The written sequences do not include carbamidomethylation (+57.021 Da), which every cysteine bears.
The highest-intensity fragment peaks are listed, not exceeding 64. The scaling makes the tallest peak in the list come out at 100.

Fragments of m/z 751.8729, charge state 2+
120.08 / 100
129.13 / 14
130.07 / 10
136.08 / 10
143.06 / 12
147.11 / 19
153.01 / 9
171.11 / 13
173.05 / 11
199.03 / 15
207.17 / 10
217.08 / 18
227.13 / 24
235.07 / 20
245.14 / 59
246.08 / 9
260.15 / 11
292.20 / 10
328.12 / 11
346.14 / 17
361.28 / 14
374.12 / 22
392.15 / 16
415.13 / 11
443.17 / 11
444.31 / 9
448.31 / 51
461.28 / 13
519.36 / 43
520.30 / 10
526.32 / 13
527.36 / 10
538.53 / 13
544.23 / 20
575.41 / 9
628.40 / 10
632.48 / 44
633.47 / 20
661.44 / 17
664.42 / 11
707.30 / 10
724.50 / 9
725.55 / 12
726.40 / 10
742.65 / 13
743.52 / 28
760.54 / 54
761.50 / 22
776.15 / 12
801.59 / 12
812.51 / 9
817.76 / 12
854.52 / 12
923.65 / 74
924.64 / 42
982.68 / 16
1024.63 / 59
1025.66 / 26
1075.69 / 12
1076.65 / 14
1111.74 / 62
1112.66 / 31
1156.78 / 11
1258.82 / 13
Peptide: EDFSTYQLASTIK
Estimated probability: 0.99
Modifications: none | Molecular formula: C67H103N15O24 | Calculated mass: 1501.7300 Da | Precursor error: +0.8 ppm | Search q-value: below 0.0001 | Observed mass: 1501.731 Da | Order not shown by the fragments: E1-D2
Peak labels:
120.08	imm(F)
129.13	y1-H2O
136.08	imm(Y)
147.11	y1
217.08	a2
227.13	b2-H2O
245.14	b2
260.15	y2
361.28	y3
374.12	b3-H2O
392.15	b3
448.31	y4
461.28	b4-H2O
519.36	y5
520.30	y5 isotope
632.48	y6
633.47	y6 isotope
760.54	y7
761.50	y7 isotope
923.65	y8
924.64	y8 isotope
1024.63	y9
1025.66	y9 isotope
1111.74	y10
1112.66	y10 isotope
1258.82	y11

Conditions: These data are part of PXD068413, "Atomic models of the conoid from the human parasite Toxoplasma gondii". The sample derives from Toxoplasma gondii. enzyme=trypsin. Acquisition was done on Orbitrap Eclipse. Fragments were measured at unit resolution, so match them within 0.5 m/z.